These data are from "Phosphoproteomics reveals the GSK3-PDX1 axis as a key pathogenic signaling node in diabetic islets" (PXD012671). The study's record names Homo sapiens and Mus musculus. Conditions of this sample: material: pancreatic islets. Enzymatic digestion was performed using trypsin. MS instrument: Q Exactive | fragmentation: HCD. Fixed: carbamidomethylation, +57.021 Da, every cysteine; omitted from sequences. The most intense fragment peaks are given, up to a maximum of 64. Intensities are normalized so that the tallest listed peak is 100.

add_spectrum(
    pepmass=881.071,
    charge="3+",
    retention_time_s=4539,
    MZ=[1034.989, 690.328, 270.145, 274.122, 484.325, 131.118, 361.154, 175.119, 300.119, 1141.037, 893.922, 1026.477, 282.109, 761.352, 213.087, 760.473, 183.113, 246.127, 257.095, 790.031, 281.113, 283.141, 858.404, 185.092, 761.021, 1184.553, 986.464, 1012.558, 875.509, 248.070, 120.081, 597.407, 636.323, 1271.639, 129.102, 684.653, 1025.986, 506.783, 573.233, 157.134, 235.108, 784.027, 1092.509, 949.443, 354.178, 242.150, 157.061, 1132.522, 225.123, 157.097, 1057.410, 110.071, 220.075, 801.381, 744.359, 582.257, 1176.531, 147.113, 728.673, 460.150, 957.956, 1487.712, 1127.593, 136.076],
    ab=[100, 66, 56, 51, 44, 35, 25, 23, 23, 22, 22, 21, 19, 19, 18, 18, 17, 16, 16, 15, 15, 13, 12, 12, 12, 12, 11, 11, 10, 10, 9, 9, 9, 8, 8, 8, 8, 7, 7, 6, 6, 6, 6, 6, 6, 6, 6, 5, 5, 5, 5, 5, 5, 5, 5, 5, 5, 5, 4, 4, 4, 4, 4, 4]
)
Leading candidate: LCSPDPGQANNSEGSDHDYLPLVR
Posterior probability: 99%
Calculated mass: 2640.1874 Da; Matched intensity: 68%; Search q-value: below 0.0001; Protein match: von Willebrand factor A domain-containing protein 5B2 (VWA5B2, Q8N398); Location: 1039-1062; Organism: Homo sapiens
Fragment assignments:
y1	175.119
y4	484.325
y5	597.407
y6	760.473
y8	1012.558
y8^2+	506.783
y9	1127.593
y11	1271.639
y11^2+	636.323
y13	1487.712
y13^2+	744.359
y14^2+	801.381
y15^2+	858.404
y16^2+	893.922
y17^2+	957.956
y18^2+	986.464
y19^2+	1034.989
y20^2+	1092.509
y21^2+	1141.037
y21^3+	761.021
y22^2+	1184.553
y22^3+	790.031
b2	274.122
b3	361.154
b5	573.233
y17-17^2+	949.443
y19-18^2+	1025.986
y19-17^2+	1026.477
y21-17^2+	1132.522
a2	246.127
internal SP-28	157.097
internal SP	185.092
internal PD	213.087
internal CS-28	220.075
internal CS	248.070
internal SPD-18	282.109
internal PGQ	283.141
internal SPD	300.119
internal PGQA	354.178
internal CSPD	460.150
imm H	110.071
imm Y	136.076
y21^3+ 13C	761.352